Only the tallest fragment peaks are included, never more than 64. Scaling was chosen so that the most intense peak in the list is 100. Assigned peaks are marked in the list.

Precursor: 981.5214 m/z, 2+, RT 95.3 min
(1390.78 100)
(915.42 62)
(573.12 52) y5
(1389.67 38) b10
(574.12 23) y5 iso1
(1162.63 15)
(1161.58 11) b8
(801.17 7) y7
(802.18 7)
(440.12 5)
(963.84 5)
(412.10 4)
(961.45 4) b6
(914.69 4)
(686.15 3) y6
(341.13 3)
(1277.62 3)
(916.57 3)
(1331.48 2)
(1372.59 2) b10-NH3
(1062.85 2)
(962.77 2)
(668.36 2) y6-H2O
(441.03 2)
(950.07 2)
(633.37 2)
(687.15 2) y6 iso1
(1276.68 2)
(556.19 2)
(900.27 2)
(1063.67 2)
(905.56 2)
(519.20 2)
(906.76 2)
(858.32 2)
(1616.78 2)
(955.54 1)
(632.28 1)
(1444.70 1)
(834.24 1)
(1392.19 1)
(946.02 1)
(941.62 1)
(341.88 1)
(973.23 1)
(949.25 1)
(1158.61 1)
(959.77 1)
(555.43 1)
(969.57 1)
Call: [+304.2071]-TILSNQTVDIPENVD 99%
Chemical formula: C78[13C]7H141N19[15N]2O31
Precursor error: +0.2 ppm
Share of listed intensity explained: 36%
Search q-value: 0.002
From protein: Large ribosomal subunit protein uL6 (RPL9, P32969)
Organism: Homo sapiens
Specificity: one end was not made by the enzyme
Residues whose order the peaks leave open: T1-Q6, T7-V8, P11-D15

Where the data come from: In terms of species, the sample is from Homo sapiens. Proteins were cut into peptides with trypsin. Peptides were fragmented with CID and the spectra were recorded on Orbitrap Fusion Lumos. Fragment masses are of low resolution, good to about 0.5 m/z.